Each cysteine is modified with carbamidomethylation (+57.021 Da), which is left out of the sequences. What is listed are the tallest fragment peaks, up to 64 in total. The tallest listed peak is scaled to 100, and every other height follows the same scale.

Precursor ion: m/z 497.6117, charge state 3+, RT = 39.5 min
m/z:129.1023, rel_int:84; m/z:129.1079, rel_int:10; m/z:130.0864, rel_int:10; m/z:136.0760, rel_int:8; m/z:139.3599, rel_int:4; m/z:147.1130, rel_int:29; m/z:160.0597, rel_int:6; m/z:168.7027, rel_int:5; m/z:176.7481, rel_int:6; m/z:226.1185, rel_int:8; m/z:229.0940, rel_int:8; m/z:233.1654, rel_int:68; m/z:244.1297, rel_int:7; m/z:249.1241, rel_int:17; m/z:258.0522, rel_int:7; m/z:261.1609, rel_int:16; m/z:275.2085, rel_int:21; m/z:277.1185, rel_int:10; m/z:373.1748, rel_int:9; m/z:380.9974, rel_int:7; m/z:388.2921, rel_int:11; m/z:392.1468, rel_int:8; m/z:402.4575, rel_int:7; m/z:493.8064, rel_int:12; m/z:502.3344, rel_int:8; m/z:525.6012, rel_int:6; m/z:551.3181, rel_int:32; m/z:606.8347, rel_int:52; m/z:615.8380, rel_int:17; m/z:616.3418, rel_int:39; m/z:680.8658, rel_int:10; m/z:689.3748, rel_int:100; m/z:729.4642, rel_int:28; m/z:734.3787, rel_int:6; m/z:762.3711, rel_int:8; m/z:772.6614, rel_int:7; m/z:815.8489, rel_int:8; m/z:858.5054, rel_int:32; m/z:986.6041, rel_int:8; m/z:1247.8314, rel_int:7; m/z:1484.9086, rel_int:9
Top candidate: LFEDKEINNLKK
How sure: secure, 99%
Lower-ranked matches: none in contention
Modified residues: none
Calculated mass: 1489.8140 Da
Mass error: -0.5 ppm
Explained intensity: 81%
Species: Plasmodium berghei
Stretches of unproven order: I7-N8
Fragment assignments: 147.1130 y1 | 275.2085 y2 | 388.2921 y3 | 502.3344 y4 | 729.4642 y6 | 858.5054 y7 | 986.6041 y8 | 493.8064 y8++ | 551.3181 y9++ | 615.8380 y10++ | 689.3748 y11++ | 261.1609 b2 | 762.3711 b6 | 129.1023 y1-H2O | 130.0864 y1-NH3 | 606.8347 y10-H2O++ | 680.8658 y11-NH3++ | 373.1748 b6-NH3++ | 233.1654 a2 | 734.3787 a6 | 229.0940 internal NN | 244.1297 internal DK | 249.1241 internal FE-CO | 277.1185 internal FE | 392.1468 internal FED

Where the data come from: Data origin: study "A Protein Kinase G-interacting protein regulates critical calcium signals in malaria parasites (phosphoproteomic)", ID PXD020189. Source species: Plasmodium berghei ANKA. Recorded for this sample: strain: ANKA. The sample was digested using trypsin. The instrument was Orbitrap Fusion Lumos.